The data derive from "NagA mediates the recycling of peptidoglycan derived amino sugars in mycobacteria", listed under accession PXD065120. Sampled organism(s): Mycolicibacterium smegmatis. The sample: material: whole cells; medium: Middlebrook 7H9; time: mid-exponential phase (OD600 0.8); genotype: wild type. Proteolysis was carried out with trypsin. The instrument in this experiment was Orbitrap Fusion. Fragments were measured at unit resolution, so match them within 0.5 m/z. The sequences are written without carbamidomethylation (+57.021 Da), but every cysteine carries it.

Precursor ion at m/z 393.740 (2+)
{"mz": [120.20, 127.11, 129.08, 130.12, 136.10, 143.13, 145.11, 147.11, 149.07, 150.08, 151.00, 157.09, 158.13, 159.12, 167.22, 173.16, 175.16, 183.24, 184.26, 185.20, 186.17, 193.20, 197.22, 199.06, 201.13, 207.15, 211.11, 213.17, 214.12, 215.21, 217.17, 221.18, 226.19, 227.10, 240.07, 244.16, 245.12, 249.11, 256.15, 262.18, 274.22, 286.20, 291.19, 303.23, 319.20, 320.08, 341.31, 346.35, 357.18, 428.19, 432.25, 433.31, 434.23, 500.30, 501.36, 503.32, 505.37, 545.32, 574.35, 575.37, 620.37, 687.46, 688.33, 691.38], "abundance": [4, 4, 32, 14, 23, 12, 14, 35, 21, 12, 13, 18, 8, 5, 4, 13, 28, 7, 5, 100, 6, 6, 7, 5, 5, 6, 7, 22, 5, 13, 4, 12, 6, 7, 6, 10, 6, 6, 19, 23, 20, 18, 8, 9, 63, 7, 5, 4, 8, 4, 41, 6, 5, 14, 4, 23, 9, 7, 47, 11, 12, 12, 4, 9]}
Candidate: VLAALGDK 99%
Mods: none
Elemental formula: C35H63N9O11
Calculated monoisotopic mass: 785.4647 Da
Matched intensity: 50%
Cleavages seen: 7 of 7
Source protein: Luciferase-like domain-containing protein (MSMEG_1513, A0QSK7)
Residues: 133-140
Taxon: Mycolicibacterium smegmatis
Observed mass: 785.465 Da
Annotation:
y1: 147.11
y2: 262.18
y3: 319.20
y4: 432.25
y5: 503.32
y6: 574.35
y7: 687.46
b2: 213.17
y1-H2O: 129.08
y2-H2O: 244.16
a2: 185.20
a3: 256.15
y4 isotope: 433.31
y6 isotope: 575.37
y7 isotope: 688.33